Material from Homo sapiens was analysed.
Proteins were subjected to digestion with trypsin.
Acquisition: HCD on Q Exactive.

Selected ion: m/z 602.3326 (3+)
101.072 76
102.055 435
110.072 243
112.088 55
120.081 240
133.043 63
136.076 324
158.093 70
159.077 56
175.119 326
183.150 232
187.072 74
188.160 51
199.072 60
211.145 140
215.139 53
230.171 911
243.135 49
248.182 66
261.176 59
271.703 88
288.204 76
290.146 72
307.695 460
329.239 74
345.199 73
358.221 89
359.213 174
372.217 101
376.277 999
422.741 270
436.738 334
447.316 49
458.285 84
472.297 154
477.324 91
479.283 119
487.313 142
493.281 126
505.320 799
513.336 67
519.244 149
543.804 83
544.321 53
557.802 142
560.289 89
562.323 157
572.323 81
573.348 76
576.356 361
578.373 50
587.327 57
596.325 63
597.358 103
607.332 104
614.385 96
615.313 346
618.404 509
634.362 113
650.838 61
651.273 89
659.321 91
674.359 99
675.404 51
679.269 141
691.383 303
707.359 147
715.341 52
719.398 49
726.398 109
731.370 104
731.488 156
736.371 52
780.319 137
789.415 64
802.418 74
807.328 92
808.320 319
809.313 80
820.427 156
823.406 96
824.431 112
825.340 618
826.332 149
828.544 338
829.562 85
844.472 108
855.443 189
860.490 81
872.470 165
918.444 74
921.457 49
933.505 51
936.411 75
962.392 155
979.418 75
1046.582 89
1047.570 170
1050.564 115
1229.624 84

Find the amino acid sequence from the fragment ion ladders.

Precursor m/z 602.3326 at 3+ works out to 1803.976 Da neutral mass.

The y ions, taken from the C-terminus, build up from water plus a proton (19.018):
y1 376.277: +357.259 = K(+229.16)
y2 505.320: +129.043 = E
y3 576.356: +71.036 = A
y4 691.383: +115.027 = D
y5 820.427: +129.044 = E
y6 933.505: +113.078 = L/I
What remains between the final y ion and the whole peptide (MH+)? 871.48 = an unread stretch

b ions, from the N-terminus, starting at a proton (1.007):
b ion 614.385: +613.378 = an unread stretch
b ion 872.470: +258.085 = a gap consistent with E + E
b ion 1229.624: +357.154 = an unread stretch
Delta (MH+ - H2O - last b): 557.35 = an unread stretch

Putting the steps together: (613.378 Da)(258.085 Da)LEDAEK(+229.16). This is not a full sequence. Leu and Ile weigh the same, so both are written L.

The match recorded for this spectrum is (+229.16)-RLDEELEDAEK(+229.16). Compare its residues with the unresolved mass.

- (+229.16)-RLD: calculated 613.375, observed 613.378
- EE: calculated 258.085, observed 258.085
The whole peptide comes to 1803.962 Da, against 1803.976 measured.

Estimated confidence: 90%
Matched peaks: 102.06 is Imm-E; 112.09 is Imm-R-NH3; 230.17 is cleaved tag; 307.70 is b3^2; 372.22 is b4^2; 376.28 is y1; 436.74 is b5^2; 487.31 is y2-H2O; 493.28 is b6^2; 505.32 is y2; 557.80 is b7^2; 576.36 is y3; 596.33 is prec-H2O^3; 597.36 is b3-NH3; 614.39 is b3; 615.31 is b8^2; 650.84 is b9^2; 674.36 is y4-NH3; 691.38 is y4; 726.40 is b4-NH3; 802.42 is y5-H2O; 820.43 is y5; 844.47 is a5; 855.44 is b5-NH3; 872.47 is b5; 933.51 is y6; 1229.62 is b8